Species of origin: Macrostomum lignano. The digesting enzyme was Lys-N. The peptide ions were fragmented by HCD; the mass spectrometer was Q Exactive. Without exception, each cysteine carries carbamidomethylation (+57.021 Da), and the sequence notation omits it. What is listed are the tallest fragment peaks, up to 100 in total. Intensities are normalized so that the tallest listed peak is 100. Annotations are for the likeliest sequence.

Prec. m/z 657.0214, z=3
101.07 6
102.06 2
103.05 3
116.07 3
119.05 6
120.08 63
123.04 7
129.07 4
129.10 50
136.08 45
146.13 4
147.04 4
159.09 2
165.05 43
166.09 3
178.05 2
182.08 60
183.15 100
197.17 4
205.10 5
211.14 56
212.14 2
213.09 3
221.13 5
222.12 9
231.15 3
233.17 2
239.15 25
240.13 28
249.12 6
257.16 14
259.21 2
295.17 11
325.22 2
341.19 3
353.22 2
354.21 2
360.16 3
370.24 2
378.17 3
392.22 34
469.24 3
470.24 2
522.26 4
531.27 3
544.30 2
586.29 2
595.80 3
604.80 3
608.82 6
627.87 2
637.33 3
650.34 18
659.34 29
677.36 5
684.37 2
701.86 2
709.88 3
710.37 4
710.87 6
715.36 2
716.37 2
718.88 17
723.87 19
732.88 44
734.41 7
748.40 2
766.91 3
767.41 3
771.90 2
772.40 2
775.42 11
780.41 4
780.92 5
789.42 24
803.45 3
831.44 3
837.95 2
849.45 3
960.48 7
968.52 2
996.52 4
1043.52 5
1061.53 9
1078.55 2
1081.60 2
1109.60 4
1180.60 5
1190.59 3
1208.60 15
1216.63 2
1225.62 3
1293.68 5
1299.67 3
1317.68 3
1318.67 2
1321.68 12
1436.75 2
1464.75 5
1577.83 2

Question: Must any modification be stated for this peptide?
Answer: No, there is none to report.

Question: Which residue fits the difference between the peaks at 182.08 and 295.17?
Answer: Between the peaks lies a gap of 113.09, matching leucine or isoleucine (L/I), for which the residue mass is 113.08.

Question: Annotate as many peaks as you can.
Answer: y1 at 182.08 | y2 at 295.17 | y3 at 392.22 | b2 at 257.16 | b3 at 354.21 | b4 at 469.24 | b9++ at 544.30 | b10 at 1216.63 | b10++ at 608.82 | b11 at 1317.68 | b11++ at 659.34 | b12 at 1464.75 | b12++ at 732.88 | b13 at 1577.83 | b13++ at 789.42 | b14++ at 837.95 | b2-H2O at 239.15 | b2-NH3 at 240.13 | b11-H2O at 1299.67 | b11-H2O++ at 650.34 | b12-H2O++ at 723.87 | b13-H2O++ at 780.41 | a12 at 1436.75 | internal LP-CO at 183.15 | internal LP at 211.14 | internal PD at 213.09 | internal TF-CO at 221.13 | internal TF at 249.12 | internal TFE-H2O at 360.16 | internal TFE at 378.17 | internal PDTR at 470.24 | internal PDTRIT at 684.37 | imm. Q at 101.07 | imm. E at 102.06 | imm. F at 120.08 | imm. Y at 136.08 | b13-H2O++ M+1 at 780.92

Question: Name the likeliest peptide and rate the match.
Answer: KQPDTRITFETFLPIY
Conf.: 0.99

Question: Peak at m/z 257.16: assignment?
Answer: Peak at m/z 257.16, assigned b2: the first 2 residues (KQ), charge 1+.

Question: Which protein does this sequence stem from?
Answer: EF-hand domain-containing protein (BOX15_Mlig006818g2, A0A267DJQ2), residues 67 to 82 (shared; other genes: 3).

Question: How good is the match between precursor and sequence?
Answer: Calculated m/z: 657.0192; error: +3.4 ppm.

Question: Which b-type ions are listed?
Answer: b2, b3, b4, b9, b10, b11, b12, b13 and b14.